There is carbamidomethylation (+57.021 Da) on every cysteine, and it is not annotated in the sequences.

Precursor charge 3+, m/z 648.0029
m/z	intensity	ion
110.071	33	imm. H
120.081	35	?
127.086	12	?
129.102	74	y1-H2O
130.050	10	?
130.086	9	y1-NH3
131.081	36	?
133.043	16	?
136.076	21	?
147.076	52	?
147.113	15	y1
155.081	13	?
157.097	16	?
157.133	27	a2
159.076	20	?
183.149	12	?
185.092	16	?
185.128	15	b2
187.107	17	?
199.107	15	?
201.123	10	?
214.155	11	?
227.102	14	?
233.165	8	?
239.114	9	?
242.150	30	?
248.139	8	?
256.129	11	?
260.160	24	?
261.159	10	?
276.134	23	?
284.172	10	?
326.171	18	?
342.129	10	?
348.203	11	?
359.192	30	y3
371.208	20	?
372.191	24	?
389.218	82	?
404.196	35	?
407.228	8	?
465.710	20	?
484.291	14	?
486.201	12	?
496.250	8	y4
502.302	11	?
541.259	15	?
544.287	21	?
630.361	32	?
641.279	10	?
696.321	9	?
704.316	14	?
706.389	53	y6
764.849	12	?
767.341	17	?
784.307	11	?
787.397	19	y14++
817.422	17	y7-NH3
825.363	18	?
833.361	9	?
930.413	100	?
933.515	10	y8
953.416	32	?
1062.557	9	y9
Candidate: IAPSPEDGLEVQPLHPDK
Assignment confidence: probable
Close rivals: n/a
Modified residues: none; Chemical formula: C86H136N22O29; Precursor mass error: +1.3 ppm; Intensity explained: 24%; Bond coverage: 8 of 17; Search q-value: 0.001; Source protein: Transporter (SLC6A9, A4IFH2); Taxon: Bos taurus; Termini: one end was not made by the enzyme; Residues whose order the peaks leave open: I1-A2, P3-S4, P5-L9, V11-Q12, P13-L14, P16-D17

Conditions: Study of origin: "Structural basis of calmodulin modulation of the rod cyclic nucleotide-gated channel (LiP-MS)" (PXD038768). Organism: Bos taurus. Sample details: material: rod outer segment membranes. The protein sample was treated with trypsin for digestion. The peptide ions were fragmented by HCD; the mass spectrometer was Orbitrap Exploris 480.